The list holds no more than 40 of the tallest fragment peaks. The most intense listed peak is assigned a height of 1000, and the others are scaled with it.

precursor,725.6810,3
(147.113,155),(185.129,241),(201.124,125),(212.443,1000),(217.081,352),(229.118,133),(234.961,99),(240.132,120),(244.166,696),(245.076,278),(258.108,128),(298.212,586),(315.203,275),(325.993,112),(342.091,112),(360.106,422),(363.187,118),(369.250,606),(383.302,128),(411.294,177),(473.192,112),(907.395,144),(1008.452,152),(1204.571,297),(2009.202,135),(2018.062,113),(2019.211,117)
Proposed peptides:
#1 DEDLLEQKPVTSAEQESEK (fairly confident, 90%)
Molecular formula: C90H147N23O39 | Share of listed intensity explained: 31% | Backbone bonds with an ion: 8 of 18 | Protein: Putative Polycomb group protein ASXL2 (ASXL2, Q76L83) | Residues: 485-503
Ions assigned: y1 (147.113), a2 (217.081), b2 (245.076), b3-H2O (342.091), b3 (360.106), y3 (363.187), b4 (473.192), y8 (907.395), y9 (1008.452), y11 (1204.571)

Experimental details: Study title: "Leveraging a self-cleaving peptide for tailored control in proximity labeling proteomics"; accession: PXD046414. In terms of species, the sample is from Homo sapiens. Sample details: material: cells; extract: streptavidin pull-down of biotinylated proteins. Digested with trypsin. These spectra were measured on Q Exactive HF. Processing: isotope clusters collapsed and converted to charge 1; other peaks left as measured.